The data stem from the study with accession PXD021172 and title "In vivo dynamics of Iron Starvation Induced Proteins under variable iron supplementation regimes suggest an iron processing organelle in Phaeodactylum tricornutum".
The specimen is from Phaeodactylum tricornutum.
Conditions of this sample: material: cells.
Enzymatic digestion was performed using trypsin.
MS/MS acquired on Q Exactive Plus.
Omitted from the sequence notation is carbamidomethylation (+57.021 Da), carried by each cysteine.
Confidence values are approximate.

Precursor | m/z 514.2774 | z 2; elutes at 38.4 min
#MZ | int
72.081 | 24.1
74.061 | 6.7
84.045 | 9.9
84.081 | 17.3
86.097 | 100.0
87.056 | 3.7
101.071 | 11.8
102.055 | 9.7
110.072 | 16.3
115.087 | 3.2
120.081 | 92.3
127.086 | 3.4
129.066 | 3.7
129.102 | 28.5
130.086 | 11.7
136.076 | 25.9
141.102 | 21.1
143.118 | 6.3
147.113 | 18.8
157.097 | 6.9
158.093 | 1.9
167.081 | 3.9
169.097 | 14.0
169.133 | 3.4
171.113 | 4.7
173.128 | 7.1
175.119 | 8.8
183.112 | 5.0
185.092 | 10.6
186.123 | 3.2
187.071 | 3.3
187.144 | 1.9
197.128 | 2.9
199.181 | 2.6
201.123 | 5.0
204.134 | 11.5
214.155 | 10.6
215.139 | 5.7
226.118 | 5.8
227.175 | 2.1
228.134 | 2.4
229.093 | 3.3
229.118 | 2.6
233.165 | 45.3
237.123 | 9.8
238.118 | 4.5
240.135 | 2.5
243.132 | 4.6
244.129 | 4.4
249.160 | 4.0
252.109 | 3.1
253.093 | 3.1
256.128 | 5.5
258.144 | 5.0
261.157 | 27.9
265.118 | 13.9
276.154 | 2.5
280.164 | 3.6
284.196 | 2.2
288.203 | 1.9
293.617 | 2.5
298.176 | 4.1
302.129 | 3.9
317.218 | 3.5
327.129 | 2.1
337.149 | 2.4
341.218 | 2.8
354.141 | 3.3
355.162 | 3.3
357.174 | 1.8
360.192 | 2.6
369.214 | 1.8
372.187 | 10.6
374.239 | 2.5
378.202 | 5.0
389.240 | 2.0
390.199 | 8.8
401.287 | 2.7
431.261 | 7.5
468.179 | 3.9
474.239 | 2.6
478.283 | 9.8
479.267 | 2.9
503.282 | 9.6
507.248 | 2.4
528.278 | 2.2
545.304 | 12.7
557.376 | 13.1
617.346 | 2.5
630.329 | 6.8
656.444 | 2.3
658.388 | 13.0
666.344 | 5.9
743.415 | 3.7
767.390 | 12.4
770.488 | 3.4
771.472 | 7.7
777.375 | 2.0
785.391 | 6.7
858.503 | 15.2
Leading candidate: FLTYIENK (99%)
PTMs: none
Elemental formula: C49H74N10O14
Calculated monoisotopic mass: 1026.5386 Da
Precursor error: +1.6 ppm
Intensity explained: 55%
Species: Phaeodactylum tricornutum
Fragment assignments:
T immonium	74.061
E-H2O immonium	84.045
K-NH3 immonium	84.081
L/I immonium	86.097
N immonium	87.056
E immonium	102.055
F immonium	120.081
y1-H2O	129.102
y1-NH3	130.086
Y immonium	136.076
y1	147.113
LT-CO internal	187.144
LT-H2O internal	197.128
LT internal	215.139
a2	233.165
TY-CO internal	237.123
IE internal	243.132
y2-NH3	244.129
b2	261.157
TY internal	265.118
IEN internal	357.174
LTY-H2O internal	360.192
y3-H2O	372.187
LTY internal	378.202
y3	390.199
y4	503.282
y5	666.344
b6	767.390
Probable co-eluting peptide: APSLLNGGLGK, 2+, precursor 513.80. Ions: b2 169.097, y2 204.134, b3 256.128, y3 317.218, b4 369.214, y4 374.239, y5 431.261, y6 545.304, y7 658.388, y8 771.472, y9 858.503